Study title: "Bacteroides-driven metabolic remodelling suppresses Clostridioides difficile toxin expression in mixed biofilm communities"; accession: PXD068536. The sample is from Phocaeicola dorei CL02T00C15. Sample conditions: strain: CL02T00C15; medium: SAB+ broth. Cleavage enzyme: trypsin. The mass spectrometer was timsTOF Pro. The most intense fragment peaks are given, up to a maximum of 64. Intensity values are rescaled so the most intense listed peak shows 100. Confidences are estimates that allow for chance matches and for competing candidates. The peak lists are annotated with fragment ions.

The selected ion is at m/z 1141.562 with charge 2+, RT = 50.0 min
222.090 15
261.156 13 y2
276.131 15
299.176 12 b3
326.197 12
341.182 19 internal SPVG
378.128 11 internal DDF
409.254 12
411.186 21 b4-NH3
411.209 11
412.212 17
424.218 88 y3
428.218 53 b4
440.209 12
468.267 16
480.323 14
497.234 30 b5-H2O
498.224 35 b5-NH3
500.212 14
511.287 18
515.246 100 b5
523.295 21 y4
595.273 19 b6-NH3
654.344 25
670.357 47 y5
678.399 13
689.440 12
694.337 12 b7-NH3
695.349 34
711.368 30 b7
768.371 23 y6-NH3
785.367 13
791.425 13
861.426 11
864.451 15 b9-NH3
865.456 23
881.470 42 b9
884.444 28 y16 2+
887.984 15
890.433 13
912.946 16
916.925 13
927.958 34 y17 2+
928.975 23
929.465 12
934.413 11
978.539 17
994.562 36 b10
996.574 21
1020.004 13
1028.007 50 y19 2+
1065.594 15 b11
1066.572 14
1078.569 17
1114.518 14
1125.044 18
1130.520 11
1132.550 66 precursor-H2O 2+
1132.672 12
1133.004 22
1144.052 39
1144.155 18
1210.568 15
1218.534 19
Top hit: QVAESPVGLIATTDDDFVYNK
P(correct): 99%
Runners-up: none
Mods: none
Chemical formula: C101H156N24O36
Calculated monoisotopic mass: 2281.1114 Da